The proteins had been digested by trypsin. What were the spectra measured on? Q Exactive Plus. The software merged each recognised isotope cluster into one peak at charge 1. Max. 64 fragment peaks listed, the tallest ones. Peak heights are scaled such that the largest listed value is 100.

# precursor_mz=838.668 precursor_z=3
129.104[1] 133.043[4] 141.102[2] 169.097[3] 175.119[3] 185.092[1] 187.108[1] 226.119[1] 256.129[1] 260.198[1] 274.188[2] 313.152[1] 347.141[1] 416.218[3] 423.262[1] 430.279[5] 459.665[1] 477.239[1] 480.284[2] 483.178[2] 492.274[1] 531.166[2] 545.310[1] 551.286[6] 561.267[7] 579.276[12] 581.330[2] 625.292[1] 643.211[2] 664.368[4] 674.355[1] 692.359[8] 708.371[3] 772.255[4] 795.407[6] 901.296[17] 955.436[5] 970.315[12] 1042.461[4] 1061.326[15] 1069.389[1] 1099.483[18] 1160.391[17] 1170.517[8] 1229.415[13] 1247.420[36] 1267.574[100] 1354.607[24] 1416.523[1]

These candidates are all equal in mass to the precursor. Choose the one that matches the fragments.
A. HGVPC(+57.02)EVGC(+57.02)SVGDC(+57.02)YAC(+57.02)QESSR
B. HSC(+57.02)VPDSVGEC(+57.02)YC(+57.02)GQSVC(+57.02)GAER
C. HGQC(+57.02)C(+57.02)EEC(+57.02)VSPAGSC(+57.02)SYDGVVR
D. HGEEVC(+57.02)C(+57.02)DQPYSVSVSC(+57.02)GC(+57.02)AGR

C, that is, HGQC(+57.02)C(+57.02)EEC(+57.02)VSPAGSC(+57.02)SYDGVVR.

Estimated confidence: almost certain
Peak identities: 175.119 -> y1 +R; 274.188 -> y2 +V; 430.279 -> y4 +GV; 545.310 -> y5 +D; 708.371 -> y6 +Y; 795.407 -> y7 +S; 955.436 -> y8 +C(+57.02); 1042.461 -> y9 +S; 1099.483 -> y10 +G; 1170.517 -> y11 +A; 1267.574 -> y12 +P; 1354.607 -> y13 +S; 483.178 -> b4; 643.211 -> b5 +C(+57.02); 772.255 -> b6 +E; 901.296 -> b7 +E; 1061.326 -> b8 +C(+57.02); 531.166 -> b8(2+); 1160.391 -> b9 +V; 1247.420 -> b10 +S; 625.292 -> y12-18(2+); 1229.415 -> b10-18; 141.102 -> internal PA-28; 169.097 -> internal PA; 185.092 -> internal SP; 187.108 -> internal VS; 226.119 -> internal PAG; 256.129 -> internal SPA; 313.152 -> internal SPAG; 347.141 -> internal C(+57.02)VS; 133.043 -> C(cam) immonium